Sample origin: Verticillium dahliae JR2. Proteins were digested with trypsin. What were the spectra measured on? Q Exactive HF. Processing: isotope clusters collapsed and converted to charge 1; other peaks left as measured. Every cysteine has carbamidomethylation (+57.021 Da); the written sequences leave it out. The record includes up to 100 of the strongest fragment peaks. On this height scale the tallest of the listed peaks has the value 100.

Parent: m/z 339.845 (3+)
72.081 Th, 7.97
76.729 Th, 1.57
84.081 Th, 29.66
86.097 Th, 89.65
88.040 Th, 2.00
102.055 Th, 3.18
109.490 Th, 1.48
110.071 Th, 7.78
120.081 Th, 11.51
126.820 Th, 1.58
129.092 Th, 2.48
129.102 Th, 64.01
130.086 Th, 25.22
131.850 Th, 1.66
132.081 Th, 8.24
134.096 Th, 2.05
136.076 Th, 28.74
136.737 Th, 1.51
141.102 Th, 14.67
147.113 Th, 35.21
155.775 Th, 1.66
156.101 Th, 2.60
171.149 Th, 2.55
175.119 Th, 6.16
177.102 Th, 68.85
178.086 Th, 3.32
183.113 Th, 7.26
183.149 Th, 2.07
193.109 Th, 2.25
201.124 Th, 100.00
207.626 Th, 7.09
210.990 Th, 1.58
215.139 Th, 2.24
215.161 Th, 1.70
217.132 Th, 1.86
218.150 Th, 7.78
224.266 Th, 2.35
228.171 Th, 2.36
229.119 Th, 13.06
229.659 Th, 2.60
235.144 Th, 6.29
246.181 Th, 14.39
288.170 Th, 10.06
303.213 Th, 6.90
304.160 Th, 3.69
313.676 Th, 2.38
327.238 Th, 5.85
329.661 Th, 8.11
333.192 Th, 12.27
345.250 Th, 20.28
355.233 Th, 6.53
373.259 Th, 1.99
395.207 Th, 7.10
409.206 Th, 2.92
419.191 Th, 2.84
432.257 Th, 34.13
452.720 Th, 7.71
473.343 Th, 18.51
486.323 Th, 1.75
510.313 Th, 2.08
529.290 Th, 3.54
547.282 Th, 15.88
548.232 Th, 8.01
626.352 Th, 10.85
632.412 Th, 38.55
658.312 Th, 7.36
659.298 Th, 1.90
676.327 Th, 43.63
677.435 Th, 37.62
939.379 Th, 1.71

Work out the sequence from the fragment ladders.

For precursor m/z 339.845 and charge 3+: neutral mass 1016.513 Da.

y ladder as read from the C-terminus, with water plus a proton (19.018) as the base:
y1 147.113: +128.095 = K
y2 303.213: +156.100 = R
y3 432.257: +129.044 = E
y4 547.282: +115.025 = D
y5 676.327: +129.045 = E
What remains between the final y ion and the whole peptide (MH+)? 341.19 = a gap, left open

These steps get as far as <341.19>EDERK, leaving the gaps open.

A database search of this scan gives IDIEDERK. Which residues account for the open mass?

341.19 = IDI (calculated 341.195)
The whole peptide comes to 1016.514 Da, against 1016.513 measured.

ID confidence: confident
Matched peaks:
- 147.113: y1
- 303.213: y2
- 432.257: y3
- 547.282: y4
- 676.327: y5
- 395.207: y6^2
- 452.720: y7^2
- 229.119: b2
- 129.102: y1-H2O
- 130.086: y1-NH3
- 207.626: y3-H2O^2
- 658.312: y5-H2O
- 659.298: y5-NH3
- 329.661: y5-H2O^2
- 201.124: a2
- 84.081: imm(K-NH3)
- 86.097: imm(L/I)
- 88.040: imm(D)
- 102.055: imm(E)